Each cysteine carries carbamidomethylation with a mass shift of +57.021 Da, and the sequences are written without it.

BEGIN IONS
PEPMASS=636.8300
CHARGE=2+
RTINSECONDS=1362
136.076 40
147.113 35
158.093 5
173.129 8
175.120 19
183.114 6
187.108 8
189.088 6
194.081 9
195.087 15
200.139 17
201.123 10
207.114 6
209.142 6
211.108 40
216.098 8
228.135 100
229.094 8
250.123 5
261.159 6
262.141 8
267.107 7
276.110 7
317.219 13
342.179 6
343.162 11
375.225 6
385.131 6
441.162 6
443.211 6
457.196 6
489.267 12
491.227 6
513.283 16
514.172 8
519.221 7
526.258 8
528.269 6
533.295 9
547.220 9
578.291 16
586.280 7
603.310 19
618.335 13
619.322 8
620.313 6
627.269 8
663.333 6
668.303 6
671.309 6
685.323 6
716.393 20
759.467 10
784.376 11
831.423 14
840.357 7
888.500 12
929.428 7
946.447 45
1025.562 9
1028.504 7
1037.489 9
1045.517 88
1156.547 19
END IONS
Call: VQVDDINNIDK
Assignment confidence: 0.99
Next best: -
Mods: none
Formula: C53H89N15O21
Monoisotopic mass: 1271.6357 Da
Mass error: +7.6 ppm
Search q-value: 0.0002
Order taken from the database: V1-Q2
Annotated peaks: 147.113 y1 | 200.139 a2 | 211.108 b2-NH3 | 228.135 b2 | 229.094 int NN | 262.141 y2 | 342.179 int INN | 343.162 int QVD | 375.225 y3 | 443.211 int VDDI | 489.267 y4 | 578.291 y10-H2O²⁺ | 586.280 y5-NH3 | 603.310 y5 | 716.393 y6 | 784.376 b7 | 831.423 y7 | 929.428 y8-NH3 | 946.447 y8 | 1045.517 y9 | 1156.547 y10-NH3
Another precursor seems to contribute: SCHELITDGLK, charge 2, m/z 636.82; its peaks: 317.219 y3 | 385.131 b3 | 514.172 b4 | 533.295 y5 | 759.467 y7 | 888.500 y8 | 1025.562 y9

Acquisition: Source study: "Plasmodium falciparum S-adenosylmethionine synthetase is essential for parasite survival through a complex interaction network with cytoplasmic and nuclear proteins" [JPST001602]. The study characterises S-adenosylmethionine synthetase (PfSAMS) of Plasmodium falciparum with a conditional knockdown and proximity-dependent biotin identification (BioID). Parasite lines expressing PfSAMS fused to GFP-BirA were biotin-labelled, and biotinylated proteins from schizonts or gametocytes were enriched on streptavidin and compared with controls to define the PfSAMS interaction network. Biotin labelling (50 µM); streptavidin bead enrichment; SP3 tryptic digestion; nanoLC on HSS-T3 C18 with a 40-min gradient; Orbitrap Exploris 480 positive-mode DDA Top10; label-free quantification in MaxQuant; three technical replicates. Experimental condition: organism: Plasmodium falciparum; strain: NF54; extract: streptavidin pull-down of biotinylated proteins; method: nanoLC-MS/MS Orbitrap Exploris 480 DDA positive mode. Proteins were subjected to digestion with trypsin. The spectra were recorded with HCD fragmentation.